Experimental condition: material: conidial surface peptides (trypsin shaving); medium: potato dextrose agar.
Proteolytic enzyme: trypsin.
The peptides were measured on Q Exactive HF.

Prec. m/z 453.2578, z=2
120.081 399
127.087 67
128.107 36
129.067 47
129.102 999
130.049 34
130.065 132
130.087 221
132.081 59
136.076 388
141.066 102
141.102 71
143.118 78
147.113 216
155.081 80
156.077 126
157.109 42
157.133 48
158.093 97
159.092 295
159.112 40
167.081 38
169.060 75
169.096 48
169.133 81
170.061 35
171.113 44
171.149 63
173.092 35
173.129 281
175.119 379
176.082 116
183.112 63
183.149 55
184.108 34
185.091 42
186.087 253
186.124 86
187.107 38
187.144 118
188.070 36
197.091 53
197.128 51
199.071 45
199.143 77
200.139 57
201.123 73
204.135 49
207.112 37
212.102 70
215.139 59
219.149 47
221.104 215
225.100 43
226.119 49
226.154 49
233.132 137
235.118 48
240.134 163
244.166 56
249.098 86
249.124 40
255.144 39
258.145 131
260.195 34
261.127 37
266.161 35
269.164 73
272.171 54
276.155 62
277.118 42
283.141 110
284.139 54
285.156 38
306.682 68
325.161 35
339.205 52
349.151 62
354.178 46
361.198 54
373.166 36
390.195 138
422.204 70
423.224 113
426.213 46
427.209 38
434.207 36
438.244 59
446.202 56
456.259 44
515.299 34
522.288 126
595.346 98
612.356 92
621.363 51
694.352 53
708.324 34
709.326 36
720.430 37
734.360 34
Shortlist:
1) ANVVVFEK, almost certain
Theoretical neutral mass: 904.5018 Da | Precursor mass error: -0.9 ppm | Matched intensity: 31% | Cleavages seen: 6 of 7 | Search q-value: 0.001 | Measured neutral mass: 904.501 Da | Order not shown by the fragments: A1-N2
Peak identities: {"y1-H2O": 129.102, "imm(F)": 120.081, "b2": 186.087, "y1-NH3": 130.087, "y1": 147.113, "y2-H2O": 258.145, "y4": 522.288, "y3": 423.224, "a2": 158.093, "b6-H2O": 612.356, "b2-NH3": 169.060, "y2": 276.155, "y5": 621.363, "b3": 285.156, "y6": 720.430}